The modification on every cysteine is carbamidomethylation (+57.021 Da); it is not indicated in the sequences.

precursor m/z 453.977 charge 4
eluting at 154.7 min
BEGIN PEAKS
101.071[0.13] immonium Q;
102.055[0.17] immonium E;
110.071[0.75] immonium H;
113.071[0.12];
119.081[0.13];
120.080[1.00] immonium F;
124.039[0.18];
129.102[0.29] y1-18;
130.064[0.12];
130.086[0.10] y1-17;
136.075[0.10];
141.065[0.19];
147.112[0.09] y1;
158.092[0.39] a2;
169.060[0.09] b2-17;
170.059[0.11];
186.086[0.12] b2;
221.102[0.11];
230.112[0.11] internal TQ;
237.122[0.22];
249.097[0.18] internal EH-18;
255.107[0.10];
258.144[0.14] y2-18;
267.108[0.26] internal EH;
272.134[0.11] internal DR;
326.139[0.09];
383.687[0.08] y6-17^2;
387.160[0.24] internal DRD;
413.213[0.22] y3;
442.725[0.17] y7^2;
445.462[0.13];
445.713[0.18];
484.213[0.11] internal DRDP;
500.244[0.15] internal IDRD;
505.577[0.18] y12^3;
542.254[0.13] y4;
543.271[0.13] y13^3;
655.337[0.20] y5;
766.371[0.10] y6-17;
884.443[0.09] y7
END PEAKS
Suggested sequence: NAIDRDPFTQLEHEK
Probability correct: 99%
Modified residues: none
Share of listed intensity explained: 76%
Backbone bonds with an ion: 7 of 14
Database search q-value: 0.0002
From protein: Septin (Bma-unc-59, A0A0J9YBV4)
Species: Brugia malayi
Neutral mass: 1811.879 Da

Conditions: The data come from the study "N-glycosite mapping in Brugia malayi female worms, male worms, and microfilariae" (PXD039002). Biological source: Brugia malayi. Worm lysis in SDS/DTT, FASP trypsin digestion, optional Fbs1-GYR N-glycopeptide enrichment, PNGase F deglycosylation in 18O water; nanoLC C18 (Aurora 25 cm) 180 min gradient, Q Exactive, top-10 stepped-energy HCD, technical triplicates. Sample conditions: material: whole worms; time: adult male; treatment: PNGase F deglycosylation in 18O water; extract: total tryptic peptides (no enrichment). The digesting enzyme was trypsin. These spectra were measured on Q Exactive.